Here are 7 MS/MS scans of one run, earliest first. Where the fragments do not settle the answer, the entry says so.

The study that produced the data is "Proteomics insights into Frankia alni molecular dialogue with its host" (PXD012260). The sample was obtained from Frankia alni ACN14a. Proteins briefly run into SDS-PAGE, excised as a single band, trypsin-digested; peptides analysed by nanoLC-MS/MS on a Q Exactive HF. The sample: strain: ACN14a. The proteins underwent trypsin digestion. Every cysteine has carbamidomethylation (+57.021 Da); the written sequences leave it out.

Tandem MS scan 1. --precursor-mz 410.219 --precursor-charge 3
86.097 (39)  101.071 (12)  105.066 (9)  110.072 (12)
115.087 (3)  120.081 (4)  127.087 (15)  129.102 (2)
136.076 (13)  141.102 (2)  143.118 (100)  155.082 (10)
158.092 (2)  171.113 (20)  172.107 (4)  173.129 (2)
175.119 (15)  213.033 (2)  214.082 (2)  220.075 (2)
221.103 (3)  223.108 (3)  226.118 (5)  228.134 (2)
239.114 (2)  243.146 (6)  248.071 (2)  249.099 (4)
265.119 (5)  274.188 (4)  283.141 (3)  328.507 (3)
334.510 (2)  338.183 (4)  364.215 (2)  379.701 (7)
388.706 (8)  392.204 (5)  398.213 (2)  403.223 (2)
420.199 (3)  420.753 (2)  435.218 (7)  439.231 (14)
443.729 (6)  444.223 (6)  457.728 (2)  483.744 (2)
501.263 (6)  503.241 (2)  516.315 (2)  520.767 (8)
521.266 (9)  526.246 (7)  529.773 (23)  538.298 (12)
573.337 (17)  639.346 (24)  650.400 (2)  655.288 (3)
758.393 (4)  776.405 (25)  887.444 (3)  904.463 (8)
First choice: GLGPQHTVTYR, probability 99%
Theoretical neutral mass: 1227.6360 Da; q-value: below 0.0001; Protein: FMN dependent NADH:quinone oxidoreductase (azoR, Q0RN11); Order not shown by the fragments: G1-L2
Explained peaks: a2 143.118; L/I immonium 86.097; y6 776.405; y5 639.346; y9 2+ 529.773; b2 171.113; y1 175.119; int(GP-CO) 127.087; y3 439.231; Y immonium 136.076; H immonium 110.072; Q immonium 101.071; y4 538.298; int(GP) 155.082; y9-H2O 2+ 13C 521.266; y6 2+ 388.706; y7 904.463; y9-H2O 2+ 520.767; y6-H2O 2+ 379.701; y7-NH3 2+ 444.223; y8 2+ 501.263; y7-H2O 2+ 443.729; int(PQ) 226.118; int(TY) 265.119; y6-H2O 758.393; y2 338.183; int(GPQH) 420.199; y7-NH3 887.444; int(HT-H2O) 221.103; int(GPQ) 283.141; y1-NH3 158.092; y8 3+ 334.510; b3 228.134; int(HT) 239.114

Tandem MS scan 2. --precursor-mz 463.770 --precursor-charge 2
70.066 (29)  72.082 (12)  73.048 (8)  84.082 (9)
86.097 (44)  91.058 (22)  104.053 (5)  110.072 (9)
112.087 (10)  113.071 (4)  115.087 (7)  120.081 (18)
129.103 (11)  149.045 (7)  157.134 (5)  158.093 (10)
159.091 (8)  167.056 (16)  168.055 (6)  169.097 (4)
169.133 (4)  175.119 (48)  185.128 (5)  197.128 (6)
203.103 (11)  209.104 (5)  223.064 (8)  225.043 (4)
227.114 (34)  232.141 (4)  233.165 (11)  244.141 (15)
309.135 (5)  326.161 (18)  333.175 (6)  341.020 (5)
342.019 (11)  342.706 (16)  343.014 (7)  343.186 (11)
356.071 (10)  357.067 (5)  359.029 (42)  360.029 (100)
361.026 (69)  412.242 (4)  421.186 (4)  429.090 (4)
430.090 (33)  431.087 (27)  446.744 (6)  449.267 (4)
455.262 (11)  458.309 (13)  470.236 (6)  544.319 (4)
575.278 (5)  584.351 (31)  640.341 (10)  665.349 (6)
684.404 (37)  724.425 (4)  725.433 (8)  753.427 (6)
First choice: WRPLQAR, probability 50%
Explained peaks: y1 175.119; L/I immonium 86.097; y5 584.351; P immonium 70.066; b2-NH3 326.161; precursor-NH3 2+ 455.262; b2 343.186; y1-NH3 158.093; R-NH3 immonium 112.087; W immonium 159.091; a3 412.242

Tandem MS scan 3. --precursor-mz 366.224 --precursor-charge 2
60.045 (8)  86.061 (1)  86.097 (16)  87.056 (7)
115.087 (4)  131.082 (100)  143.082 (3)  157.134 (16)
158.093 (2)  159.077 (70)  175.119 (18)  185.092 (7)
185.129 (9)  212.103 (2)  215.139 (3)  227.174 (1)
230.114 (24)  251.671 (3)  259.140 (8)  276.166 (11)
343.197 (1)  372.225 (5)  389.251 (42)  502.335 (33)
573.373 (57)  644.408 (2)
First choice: SAALLTR, probability 99%
Theoretical neutral mass: 730.4337 Da; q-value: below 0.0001; Protein: Small ribosomal subunit protein uS2 (rpsB, Q0RDQ4); Order not shown by the fragments: none
Explained peaks: a2 131.082; b2 159.077; y5 573.373; y3 389.251; y4 502.335; b3 230.114; y1 175.119; L/I immonium 86.097; int(AL-CO) 157.134; y2 276.166; int(AL) 185.129; a1 60.045; y2-NH3 259.140; y3-NH3 372.225; int(AA-CO) 115.087; y4 2+ 251.671; int(AA) 143.082; int(LT) 215.139; y6 644.408; y1-NH3 158.093; b3-H2O 212.103; int(LL) 227.174; b4 343.197

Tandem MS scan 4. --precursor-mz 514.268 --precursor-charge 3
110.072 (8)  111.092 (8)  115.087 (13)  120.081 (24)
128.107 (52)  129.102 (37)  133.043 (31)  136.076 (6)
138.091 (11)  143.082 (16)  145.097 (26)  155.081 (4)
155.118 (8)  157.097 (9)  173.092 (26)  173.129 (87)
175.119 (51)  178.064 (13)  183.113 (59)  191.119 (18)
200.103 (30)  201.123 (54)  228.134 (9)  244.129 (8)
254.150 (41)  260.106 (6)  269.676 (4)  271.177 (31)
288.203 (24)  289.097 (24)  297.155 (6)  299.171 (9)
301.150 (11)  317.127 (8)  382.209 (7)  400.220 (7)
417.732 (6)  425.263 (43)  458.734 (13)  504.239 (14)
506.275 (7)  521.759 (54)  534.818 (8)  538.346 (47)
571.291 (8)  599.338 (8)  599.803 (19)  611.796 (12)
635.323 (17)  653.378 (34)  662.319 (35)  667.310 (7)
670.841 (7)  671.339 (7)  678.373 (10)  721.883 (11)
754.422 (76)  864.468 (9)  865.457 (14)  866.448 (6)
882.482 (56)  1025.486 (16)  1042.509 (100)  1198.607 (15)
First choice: VTAAGVCQTDIHIR, probability 99%
Theoretical neutral mass: 1539.7828 Da; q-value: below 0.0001; Protein: Oxidoreductase putative phenylacetaldehyde reductase and alcohol dehydrogenase domains (FRAAL2487, Q0RMW0); Order not shown by the fragments: V1-T2
Explained peaks: y8 1042.509; a2 173.129; y6 754.422; b2-H2O 183.113; y7 882.482; b2 201.123; y8 2+ 521.759; y1 175.119; y4 538.346; y3 425.263; b3-H2O 254.150; int(GV-CO) 129.102; y5 653.378; y2-NH3 271.177; C(cam) immonium 133.043; int(AAG) 200.103; int(TA) 173.092; int(TA-CO) 145.097; y2 288.203; int(CQ) 289.097; y10 2+ 599.803; y11 2+ 635.323; y8-NH3 1025.486; int(AA) 143.082; y10 1198.607; y7-NH3 865.457; int(AA-CO) 115.087; int(TAAG) 301.150; int(AAGV) 299.171; y7-H2O 864.468; int(AGV) 228.134; int(GV) 157.097; int(GVC) 317.127; H immonium 110.072; int(TAA) 244.129; y9 2+ 571.291; y12 2+ 13C 671.339; b5 400.220; y12 2+ 670.841; b5-H2O 382.209; int(VC) 260.106; y4 2+ 269.676; int(TA-H2O) 155.081

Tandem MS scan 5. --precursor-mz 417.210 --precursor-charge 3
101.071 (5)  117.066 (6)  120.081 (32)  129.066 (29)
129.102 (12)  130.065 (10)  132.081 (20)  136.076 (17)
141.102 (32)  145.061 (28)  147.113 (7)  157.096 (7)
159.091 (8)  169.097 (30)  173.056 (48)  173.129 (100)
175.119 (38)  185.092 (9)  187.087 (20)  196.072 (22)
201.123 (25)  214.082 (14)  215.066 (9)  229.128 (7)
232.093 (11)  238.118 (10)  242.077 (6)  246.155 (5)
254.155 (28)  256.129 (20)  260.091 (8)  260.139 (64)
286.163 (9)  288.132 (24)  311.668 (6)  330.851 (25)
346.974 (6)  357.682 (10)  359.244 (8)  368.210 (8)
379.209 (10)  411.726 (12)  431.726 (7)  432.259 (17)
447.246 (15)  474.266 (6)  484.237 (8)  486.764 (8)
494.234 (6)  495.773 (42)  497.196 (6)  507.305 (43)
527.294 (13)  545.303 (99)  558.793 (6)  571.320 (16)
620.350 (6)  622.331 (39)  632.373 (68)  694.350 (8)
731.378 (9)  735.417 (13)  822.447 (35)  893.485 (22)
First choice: DGSPASLDGFRK, probability 99%
Theoretical neutral mass: 1248.6099 Da; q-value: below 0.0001; Protein: 3-hydroxyacyl-CoA dehydrogenase type II (Short-chain type dehydrogenase/reductase) (FRAAL3518, Q0RJZ9); Order not shown by the fragments: D1-G2, G9-R11
Explained peaks: b2 173.056; y4 507.305; y9 2+ 495.773; y5 622.331; y7 822.447; F immonium 120.081; a2 145.061; y4 2+ 254.155; y9 3+ 330.851; y8 893.485; int(SPA) 256.129; y8 2+ 447.246; y6 735.417; y7 2+ 411.726; y1-H2O 129.102; a3 232.093; int(SPA-H2O) 238.118; b3 260.091; int(PASLD) 484.237; y9-H2O 2+ 486.764; y6 2+ 368.210; y1 147.113; b6-H2O 497.196; y11-H2O 2+ 558.793; y5 2+ 311.668; b3-H2O 242.077

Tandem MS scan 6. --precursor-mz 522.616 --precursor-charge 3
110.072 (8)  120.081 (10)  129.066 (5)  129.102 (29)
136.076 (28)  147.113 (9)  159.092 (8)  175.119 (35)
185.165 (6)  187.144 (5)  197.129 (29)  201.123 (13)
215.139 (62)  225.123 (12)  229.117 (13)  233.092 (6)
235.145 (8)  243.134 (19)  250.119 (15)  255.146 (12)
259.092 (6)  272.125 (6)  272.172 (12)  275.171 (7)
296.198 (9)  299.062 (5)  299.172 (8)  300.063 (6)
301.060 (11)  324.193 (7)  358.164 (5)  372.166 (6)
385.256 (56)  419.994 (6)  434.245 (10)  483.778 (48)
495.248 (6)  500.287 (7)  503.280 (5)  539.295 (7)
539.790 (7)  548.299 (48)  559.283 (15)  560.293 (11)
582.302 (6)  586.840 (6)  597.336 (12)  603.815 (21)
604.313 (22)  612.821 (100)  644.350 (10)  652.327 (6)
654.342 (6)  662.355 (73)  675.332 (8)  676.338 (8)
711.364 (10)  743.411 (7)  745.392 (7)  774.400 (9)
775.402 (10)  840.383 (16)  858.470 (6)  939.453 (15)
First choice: ELVEEVRNPDLPR, probability 99%
Theoretical neutral mass: 1564.8209 Da; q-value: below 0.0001; Protein: Coproporphyrin III ferrochelatase (cpfC, Q0RH75); Order not shown by the fragments: E1-L2, R7-N8
Explained peaks: y10 2+ 612.821; y11 2+ 662.355; a2 215.139; y3 385.256; y9 2+ 548.299; y8 2+ 483.778; y1 175.119; y10-NH3 2+ 604.313; y10-H2O 2+ 603.815; b2 243.134; int(VE-CO) 201.123; int(VE) 229.117; y2-NH3 255.146; y2 272.172; y5 597.336; b2-H2O 225.123; y7 2+ 434.245; y5 2+ 299.172; y9-NH3 2+ 539.790; b3-H2O 324.193; y4 500.287; y9-H2O 2+ 539.295; int(EE) 259.092; int(VEE) 358.164
Apparently also in the isolation window: NYDGVLKVDGEVGAK/3 at m/z 521.94, with y1 147.113; y3 275.171; y5 503.280; y7 675.332; y8 774.400

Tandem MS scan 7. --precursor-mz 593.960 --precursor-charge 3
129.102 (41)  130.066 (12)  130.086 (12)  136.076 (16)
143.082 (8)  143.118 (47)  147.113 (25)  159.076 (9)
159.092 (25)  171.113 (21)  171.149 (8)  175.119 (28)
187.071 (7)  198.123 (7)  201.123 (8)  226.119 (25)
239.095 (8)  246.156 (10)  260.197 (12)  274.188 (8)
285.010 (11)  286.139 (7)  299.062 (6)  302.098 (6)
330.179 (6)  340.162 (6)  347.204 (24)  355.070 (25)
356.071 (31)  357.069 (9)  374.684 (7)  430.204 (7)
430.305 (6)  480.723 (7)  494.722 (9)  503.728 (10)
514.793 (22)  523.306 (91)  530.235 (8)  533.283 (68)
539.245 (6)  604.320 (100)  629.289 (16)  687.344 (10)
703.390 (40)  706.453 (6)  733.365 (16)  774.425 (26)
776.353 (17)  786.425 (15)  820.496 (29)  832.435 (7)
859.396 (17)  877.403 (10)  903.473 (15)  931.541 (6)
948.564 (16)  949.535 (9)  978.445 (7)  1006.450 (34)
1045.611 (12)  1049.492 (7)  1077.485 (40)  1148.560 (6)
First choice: VERDEFTEAVAWTAR, probability 99%
Theoretical neutral mass: 1778.8588 Da; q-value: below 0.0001; Protein: Beta sliding clamp (dnaN, Q0RUQ2); Order not shown by the fragments: V1-E5
Explained peaks: y5 604.320; y4 533.283; int(AV-CO) 143.118; y6 703.390; b9 1077.485; b8 1006.450; y1 175.119; y7 774.425; W immonium 159.092; y3 347.204; int(AV) 171.113; b7-H2O 859.396; b6 776.353; b5 629.289; y8 903.473; b7 877.403; y2 246.156; b8 2+ 503.728; b8-H2O 2+ 494.722; a2 201.123; a9 1049.492; b7-H2O 2+ 430.204; b9 2+ 539.245; y3-NH3 330.179